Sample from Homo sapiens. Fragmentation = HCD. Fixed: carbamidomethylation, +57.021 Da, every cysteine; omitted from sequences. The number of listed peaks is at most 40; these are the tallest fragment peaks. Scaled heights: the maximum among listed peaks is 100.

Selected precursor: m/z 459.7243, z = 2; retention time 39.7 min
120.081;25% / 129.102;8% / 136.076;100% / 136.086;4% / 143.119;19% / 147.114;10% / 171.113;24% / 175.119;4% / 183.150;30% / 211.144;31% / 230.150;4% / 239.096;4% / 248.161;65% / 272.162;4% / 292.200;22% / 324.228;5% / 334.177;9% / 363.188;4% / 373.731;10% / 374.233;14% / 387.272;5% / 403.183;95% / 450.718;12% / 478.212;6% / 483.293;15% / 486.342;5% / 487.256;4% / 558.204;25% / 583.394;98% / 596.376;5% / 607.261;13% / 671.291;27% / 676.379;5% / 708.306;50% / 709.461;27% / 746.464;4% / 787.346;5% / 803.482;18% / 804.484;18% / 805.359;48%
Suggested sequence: LPTEDDTK
Est. probability: 99%
Modified residues: none; Chemical formula: C38H63N9O17; Calculated monoisotopic mass: 917.4342 Da; Bonds covered: 7 of 7; Organism: Homo sapiens; Precursor neutral mass: 917.434 Da; Residues the ladder does not order: none
Fragment matches: 129.10: y1-H2O; 147.11: y1; 183.15: a2; 211.14: b2; 230.15: y2-H2O; 248.16: y2; 363.19: y3; 403.18: y7++; 450.72: parent-H2O++; 478.21: y4; 558.20: PTEDD internal; 607.26: y5; 671.29: b6; 708.31: y6; 787.35: y7-H2O; 805.36: y7